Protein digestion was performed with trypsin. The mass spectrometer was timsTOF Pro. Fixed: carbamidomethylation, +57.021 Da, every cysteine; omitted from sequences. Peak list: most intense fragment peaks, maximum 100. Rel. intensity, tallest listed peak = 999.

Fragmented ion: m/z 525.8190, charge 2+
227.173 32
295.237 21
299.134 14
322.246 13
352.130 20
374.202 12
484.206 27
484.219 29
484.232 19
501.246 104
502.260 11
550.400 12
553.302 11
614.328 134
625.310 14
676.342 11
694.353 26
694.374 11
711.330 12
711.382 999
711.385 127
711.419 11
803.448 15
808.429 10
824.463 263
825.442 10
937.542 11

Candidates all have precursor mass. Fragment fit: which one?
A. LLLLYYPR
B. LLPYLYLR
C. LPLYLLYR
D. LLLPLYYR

Select D (LLLPLYYR).

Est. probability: 99%
Ions assigned:
  227.17 b2+
  322.25 b3-H2O+
  484.22 y3-NH3+
  501.25 y3+
  550.40 b5+
  614.33 y4+
  694.35 y5-NH3+
  711.38 y5+
  824.46 y6+
  937.54 y7+